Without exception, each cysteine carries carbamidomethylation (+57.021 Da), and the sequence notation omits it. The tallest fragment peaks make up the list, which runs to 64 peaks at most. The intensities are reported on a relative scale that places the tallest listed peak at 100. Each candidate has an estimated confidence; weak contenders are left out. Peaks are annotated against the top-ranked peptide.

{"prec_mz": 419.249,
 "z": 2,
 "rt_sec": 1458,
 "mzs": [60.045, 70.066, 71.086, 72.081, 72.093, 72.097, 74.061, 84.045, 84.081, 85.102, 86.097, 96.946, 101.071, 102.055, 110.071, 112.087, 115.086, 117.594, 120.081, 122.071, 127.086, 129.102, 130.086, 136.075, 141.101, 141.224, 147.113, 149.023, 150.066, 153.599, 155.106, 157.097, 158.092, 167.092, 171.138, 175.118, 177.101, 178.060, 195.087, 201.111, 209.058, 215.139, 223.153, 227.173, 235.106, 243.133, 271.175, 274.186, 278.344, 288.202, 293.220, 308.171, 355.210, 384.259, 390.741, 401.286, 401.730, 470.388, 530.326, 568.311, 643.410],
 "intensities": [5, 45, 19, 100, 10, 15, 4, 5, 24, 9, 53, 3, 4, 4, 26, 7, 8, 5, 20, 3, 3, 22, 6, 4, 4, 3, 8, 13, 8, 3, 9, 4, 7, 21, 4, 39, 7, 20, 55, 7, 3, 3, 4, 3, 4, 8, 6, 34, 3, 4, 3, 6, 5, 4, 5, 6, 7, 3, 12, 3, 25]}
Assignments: 175.118 y1 +R, 288.202 y2 +L, 401.286 y3 +L, 530.326 y4 +E, 643.410 y5 +L, 390.741 y6(2+) +H, 195.087 b2 +GH, 308.171 b3 +L, 158.092 y1-NH3, 271.175 y2-NH3, 384.259 y3-NH3, 167.092 a2, 84.045 Imm-E-H2O, 86.097 Imm-L/I, 102.055 Imm-E, 110.071 Imm-H, 112.087 Imm-R-NH3
Assignment: GHLELLR
Probability: 0.99
Also possible: none in contention
Molecular formula: C37H64N12O10 | Matched intensity: 37% | Cleavages seen: 6 of 6 | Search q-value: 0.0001 | Protein: Cobyrinate a,c-diamide synthase (cobB, A0A0K2GAQ6) | Species: Nitrospira moscoviensis | Measured neutral mass: 836.483 Da

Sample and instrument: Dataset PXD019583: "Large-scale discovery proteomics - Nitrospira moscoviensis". The sample was sourced from Nitrospira moscoviensis. Sample details: run type: fraction series; strain: M-1; genome: NZ_CP011801.1; material: cells; medium: NOB mineral salts medium with nitrite; setting: membrane bioreactor, steady state; extract: soluble protein fraction, high pH reversed-phase fractionated; fraction: high pH fraction 4. Cleavage enzyme: trypsin. Note that the instrument was Q Exactive.